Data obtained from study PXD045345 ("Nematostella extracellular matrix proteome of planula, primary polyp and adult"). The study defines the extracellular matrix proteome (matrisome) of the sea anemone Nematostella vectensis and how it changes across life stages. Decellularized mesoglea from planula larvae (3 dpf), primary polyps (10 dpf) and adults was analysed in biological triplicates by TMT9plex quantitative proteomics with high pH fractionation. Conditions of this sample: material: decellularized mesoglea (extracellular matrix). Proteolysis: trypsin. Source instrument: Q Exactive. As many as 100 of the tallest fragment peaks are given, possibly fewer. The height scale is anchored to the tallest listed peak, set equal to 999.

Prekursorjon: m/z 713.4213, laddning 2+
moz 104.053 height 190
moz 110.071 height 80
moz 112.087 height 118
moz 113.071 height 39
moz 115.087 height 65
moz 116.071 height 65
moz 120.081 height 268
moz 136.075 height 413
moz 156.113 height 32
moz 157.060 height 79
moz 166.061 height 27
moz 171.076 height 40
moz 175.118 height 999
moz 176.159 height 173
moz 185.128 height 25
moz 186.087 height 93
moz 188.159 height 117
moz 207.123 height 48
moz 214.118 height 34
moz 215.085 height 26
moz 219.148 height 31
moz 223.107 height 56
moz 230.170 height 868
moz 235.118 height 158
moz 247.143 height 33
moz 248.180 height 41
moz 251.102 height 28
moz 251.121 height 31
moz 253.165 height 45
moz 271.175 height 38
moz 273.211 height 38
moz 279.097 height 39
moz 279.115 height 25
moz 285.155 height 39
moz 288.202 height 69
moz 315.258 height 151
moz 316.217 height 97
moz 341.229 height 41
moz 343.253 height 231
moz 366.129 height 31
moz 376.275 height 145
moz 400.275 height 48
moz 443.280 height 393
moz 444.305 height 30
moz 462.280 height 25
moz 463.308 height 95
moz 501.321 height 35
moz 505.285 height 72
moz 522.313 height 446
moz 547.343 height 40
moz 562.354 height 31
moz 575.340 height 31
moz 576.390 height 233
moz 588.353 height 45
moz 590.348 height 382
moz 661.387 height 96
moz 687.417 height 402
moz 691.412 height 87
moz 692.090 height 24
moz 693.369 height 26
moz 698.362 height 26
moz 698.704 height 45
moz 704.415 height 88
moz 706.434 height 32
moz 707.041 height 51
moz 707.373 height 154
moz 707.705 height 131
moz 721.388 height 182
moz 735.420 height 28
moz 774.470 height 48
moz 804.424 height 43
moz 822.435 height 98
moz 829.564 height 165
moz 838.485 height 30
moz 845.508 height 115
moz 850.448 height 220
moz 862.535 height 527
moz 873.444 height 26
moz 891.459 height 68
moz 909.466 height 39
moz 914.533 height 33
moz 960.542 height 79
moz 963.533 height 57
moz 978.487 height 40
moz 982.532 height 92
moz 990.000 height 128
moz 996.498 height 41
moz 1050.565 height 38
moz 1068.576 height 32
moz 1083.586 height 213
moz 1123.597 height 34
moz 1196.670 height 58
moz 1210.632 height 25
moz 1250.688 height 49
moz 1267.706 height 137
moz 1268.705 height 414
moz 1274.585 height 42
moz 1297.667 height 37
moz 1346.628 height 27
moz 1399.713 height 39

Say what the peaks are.
376.275 → y1 +K[+229.1629]
463.308 → y2 +S
576.390 → y3 +L
691.412 → y4 +D
838.485 → y5 +F
982.532 → y7 +GS
1083.586 → y8 +T
343.253 → b1 +[+229.1629]-I
444.305 → b2 +T
501.321 → b3 +G
588.353 → b4 +S
735.420 → b5 +F
850.448 → b6 +D
963.533 → b7 +L
1050.565 → b8 +S
315.258 → a1
704.415 → precursor-18^2
120.081 → immonium F
230.170 → tag ion

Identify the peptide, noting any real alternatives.
[+229.1629]-ITGSFDLSK[+229.1629]
P(correct): 0.99

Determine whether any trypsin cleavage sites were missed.
Zero.

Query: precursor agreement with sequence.
The error is 0.0 ppm, given a calculated m/z of 713.4213.

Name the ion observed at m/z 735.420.
m/z 735.420: b5, the first 5 residues (ITGSF), charge 1+.